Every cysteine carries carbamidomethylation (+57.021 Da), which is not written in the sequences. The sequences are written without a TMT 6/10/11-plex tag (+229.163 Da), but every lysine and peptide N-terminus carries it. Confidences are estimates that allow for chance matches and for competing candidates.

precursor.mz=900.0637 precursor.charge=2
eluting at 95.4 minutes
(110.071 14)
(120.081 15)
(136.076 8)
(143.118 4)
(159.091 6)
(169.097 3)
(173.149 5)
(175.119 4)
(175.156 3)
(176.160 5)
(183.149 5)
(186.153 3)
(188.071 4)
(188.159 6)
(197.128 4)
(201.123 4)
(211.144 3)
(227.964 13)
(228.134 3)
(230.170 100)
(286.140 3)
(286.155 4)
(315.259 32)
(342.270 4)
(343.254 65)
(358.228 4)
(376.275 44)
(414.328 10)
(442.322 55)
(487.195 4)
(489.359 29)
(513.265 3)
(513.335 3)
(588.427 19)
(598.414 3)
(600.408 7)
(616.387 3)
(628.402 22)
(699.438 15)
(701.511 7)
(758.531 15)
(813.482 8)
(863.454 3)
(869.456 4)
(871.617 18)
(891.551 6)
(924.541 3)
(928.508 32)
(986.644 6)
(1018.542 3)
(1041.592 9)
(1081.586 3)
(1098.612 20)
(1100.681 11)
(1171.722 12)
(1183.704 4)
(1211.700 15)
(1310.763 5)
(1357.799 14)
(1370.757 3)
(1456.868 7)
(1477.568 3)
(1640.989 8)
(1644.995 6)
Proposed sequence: IVWANDLGLVLK - very strong
Precursor mass error: +0.3 ppm | Matched intensity: 79% | Backbone bonds with an ion: 11 of 11 | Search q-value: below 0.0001 | Protein's organism: Drosophila melanogaster
Fragment assignments: 376.275 [y_1], 489.359 [y_2], 588.427 [y_3], 701.511 [y_4], 758.531 [y_5], 871.617 [y_6], 986.644 [y_7], 1100.681 [y_8], 1171.722 [y_9], 1357.799 [y_10], 1456.868 [y_11], 343.254 [b_1], 442.322 [b_2], 628.402 [b_3], 699.438 [b_4], 813.482 [b_5], 928.508 [b_6], 1041.592 [b_7], 1098.612 [b_8], 1211.700 [b_9], 1310.763 [b_10], 1081.586 [b_8-NH3], 315.259 [a_1], 414.328 [a_2], 600.408 [a_3], 1183.704 [a_9], 891.551 [precursor-NH3++], 286.140 [int DLG], 286.155 [int VW], 487.195 [int WAND], 159.091 [immonium W], 230.170 [cleaved tag]

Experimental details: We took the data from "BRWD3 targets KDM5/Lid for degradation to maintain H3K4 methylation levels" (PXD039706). Organism: Drosophila melanogaster. Recorded for this sample: material: embryos; time: 18-24 h after egg laying; extract: anti-HA immunoprecipitation; mixed conditions: BRWD3-HA IP and Oregon-R control IP, 3 replicates each. Digested with trypsin. Instrument used: Orbitrap Fusion. Fragmentation used: HCD.